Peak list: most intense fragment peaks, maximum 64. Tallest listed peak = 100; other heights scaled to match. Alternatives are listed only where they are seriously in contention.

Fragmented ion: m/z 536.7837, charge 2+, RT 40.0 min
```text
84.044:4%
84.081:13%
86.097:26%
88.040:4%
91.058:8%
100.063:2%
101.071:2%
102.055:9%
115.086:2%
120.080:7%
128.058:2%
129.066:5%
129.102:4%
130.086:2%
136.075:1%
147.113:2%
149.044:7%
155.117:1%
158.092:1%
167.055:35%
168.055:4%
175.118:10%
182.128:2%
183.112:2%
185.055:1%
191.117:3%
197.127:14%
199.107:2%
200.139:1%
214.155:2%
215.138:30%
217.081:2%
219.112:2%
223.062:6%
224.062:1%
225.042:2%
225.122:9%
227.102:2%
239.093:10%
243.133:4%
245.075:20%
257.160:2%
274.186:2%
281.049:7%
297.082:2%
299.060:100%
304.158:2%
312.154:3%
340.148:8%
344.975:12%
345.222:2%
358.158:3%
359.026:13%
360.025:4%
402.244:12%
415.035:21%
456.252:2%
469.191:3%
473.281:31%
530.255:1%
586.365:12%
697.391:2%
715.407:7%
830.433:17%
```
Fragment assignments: 175.12 y1 +R, 274.19 y2 +V, 345.22 y3 +A, 402.24 y4 +G, 473.28 y5 +A, 586.37 y6 +I, 715.41 y7 +E, 830.43 y8 +D, 243.13 b2 +EI, 358.16 b3 +D, 158.09 y1-NH3, 257.16 y2-NH3, 456.25 y5-NH3, 697.39 y7-H2O, 225.12 b2-H2O, 340.15 b3-H2O, 469.19 b4-H2O, 102.06 a1, 215.14 a2, 84.04 imm E-H2O, 86.10 imm L/I, 88.04 imm D
Peptide matches:
1) EIDEIAGAVR: 99%
Formula: C45H77N13O17
Error: -3.0 ppm
Cleavages seen: 8 of 9
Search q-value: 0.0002
Protein: Biotin synthase (bioB, A0A0K2GA04)
Protein positions: 120-129
Species: Nitrospira moscoviensis
Observed mass: 1071.553 Da

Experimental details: Origin (species): Nitrospira moscoviensis. Sample conditions: run type: fraction series; strain: M-1; genome: NZ_CP011801.1; material: cells; medium: NOB mineral salts medium with nitrite; setting: membrane bioreactor, steady state; extract: soluble protein fraction, high pH reversed-phase fractionated; fraction: high pH fraction 2. enzyme=trypsin. Instrument: Q Exactive.